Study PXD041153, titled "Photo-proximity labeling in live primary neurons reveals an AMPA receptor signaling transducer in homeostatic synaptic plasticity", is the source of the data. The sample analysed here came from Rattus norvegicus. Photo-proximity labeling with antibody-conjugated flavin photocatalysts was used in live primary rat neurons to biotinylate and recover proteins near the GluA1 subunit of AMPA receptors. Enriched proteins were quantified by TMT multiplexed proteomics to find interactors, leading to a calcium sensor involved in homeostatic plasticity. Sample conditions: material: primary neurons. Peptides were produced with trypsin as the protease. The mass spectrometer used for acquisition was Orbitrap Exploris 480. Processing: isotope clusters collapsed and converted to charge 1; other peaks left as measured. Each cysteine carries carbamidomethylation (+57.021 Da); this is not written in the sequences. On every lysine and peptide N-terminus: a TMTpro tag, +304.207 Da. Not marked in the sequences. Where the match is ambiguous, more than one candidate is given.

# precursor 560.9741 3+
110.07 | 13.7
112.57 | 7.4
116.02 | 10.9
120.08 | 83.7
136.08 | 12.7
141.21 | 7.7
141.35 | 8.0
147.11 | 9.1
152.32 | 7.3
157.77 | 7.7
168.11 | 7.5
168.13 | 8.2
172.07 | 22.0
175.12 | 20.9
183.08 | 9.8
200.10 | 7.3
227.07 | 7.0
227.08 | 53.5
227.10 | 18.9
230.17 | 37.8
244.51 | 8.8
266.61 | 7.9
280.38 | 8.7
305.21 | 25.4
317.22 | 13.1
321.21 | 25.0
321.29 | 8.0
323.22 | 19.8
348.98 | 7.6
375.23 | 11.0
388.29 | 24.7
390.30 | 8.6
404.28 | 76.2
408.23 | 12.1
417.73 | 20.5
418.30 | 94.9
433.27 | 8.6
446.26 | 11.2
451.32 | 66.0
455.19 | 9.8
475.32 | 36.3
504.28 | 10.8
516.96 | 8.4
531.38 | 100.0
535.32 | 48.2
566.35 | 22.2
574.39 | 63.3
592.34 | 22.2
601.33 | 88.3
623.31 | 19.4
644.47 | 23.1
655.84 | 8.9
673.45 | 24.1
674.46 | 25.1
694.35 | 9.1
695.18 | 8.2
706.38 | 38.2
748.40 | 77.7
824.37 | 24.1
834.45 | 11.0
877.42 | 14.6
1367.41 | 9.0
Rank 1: VMGNQVFPEVTR [0.99]
Modifications: only the fixed ones; Elemental formula: C68[13C]7H122N18[15N]2O21S; Calculated monoisotopic mass: 1679.8990 Da; Error: +0.9 ppm; Explained intensity: 34%; Protein match: Plakophilin-1 (Pkp1, D3ZY51); Residues: 611-622; Observed mass: 1679.900 Da; Stretches of unproven order: V10-T11
Annotation:
110.07 | 13.7 ?
112.57 | 7.4 ?
116.02 | 10.9 ?
120.08 | 83.7 imm F
136.08 | 12.7 ?
141.21 | 7.7 ?
141.35 | 8.0 ?
147.11 | 9.1 ?
152.32 | 7.3 ?
157.77 | 7.7 ?
168.11 | 7.5 ?
168.13 | 8.2 ?
172.07 | 22.0 ?
175.12 | 20.9 y1
183.08 | 9.8 ?
200.10 | 7.3 ?
227.07 | 7.0 ?
227.08 | 53.5 ?
227.10 | 18.9 ?
230.17 | 37.8 ?
244.51 | 8.8 ?
266.61 | 7.9 ?
280.38 | 8.7 ?
305.21 | 25.4 tag ion
317.22 | 13.1 ?
321.21 | 25.0 ?
321.29 | 8.0 ?
323.22 | 19.8 ?
348.98 | 7.6 ?
375.23 | 11.0 y3
388.29 | 24.7 ?
390.30 | 8.6 ?
404.28 | 76.2 b1
408.23 | 12.1 ?
417.73 | 20.5 ?
418.30 | 94.9 ?
433.27 | 8.6 ?
446.26 | 11.2 ?
451.32 | 66.0 ?
455.19 | 9.8 ?
475.32 | 36.3 ?
504.28 | 10.8 y4
516.96 | 8.4 ?
531.38 | 100.0 ?
535.32 | 48.2 b2
566.35 | 22.2 ?
574.39 | 63.3 ?
592.34 | 22.2 b3
601.33 | 88.3 y5
623.31 | 19.4 ?
644.47 | 23.1 ?
655.84 | 8.9 ?
673.45 | 24.1 ?
674.46 | 25.1 ?
694.35 | 9.1 ?
695.18 | 8.2 ?
706.38 | 38.2 b4
748.40 | 77.7 y6
824.37 | 24.1 ?
834.45 | 11.0 b5
877.42 | 14.6 ?
1367.41 | 9.0 ?